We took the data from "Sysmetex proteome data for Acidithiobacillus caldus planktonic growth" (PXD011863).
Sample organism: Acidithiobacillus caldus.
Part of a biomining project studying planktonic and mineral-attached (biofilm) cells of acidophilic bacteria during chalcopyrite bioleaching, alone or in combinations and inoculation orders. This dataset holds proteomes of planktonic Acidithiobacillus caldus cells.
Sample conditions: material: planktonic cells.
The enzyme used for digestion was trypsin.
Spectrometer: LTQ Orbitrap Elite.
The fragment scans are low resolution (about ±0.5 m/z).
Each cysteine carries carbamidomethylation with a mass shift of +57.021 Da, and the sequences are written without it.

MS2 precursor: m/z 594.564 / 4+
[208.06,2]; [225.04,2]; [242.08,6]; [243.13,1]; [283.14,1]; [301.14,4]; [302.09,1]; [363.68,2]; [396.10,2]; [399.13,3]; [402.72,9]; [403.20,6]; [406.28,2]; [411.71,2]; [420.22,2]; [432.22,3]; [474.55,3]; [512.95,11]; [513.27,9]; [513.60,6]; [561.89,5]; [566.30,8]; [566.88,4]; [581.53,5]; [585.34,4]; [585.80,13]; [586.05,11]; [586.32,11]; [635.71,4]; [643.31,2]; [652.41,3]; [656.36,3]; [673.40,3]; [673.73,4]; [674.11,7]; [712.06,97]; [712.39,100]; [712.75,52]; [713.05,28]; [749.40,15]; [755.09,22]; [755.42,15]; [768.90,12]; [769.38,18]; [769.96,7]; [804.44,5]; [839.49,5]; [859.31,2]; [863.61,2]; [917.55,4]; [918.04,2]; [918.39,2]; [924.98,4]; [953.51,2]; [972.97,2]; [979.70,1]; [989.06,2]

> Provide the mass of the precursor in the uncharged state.
From (m/z − 1.00728) × 4 we get 2374.227 Da.

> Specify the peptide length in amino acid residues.
It has 21 residues.

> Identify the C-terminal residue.
Lysine (K).

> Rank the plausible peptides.
LQDNVRIPGAETQYFDKVPGK
Chance of being right: 99%

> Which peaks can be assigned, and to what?
mz,ion
712.06,b13^2
755.09,y20^3
769.38,y14^2
512.95,y14^3
242.08,b2
839.49,b7
301.14,y3
656.36,y11^2
953.51,y8

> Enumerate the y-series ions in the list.
y3, y8, y11, y14 and y20.

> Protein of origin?
2,3,4,5-tetrahydropyridine-2,6-dicarboxylate N-succinyltransferase (dapD, A0A1E7YQ17), residues 69 to 89.

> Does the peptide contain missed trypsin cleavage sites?
2: after R6 and K17.

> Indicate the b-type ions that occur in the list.
b2, b7 and b13.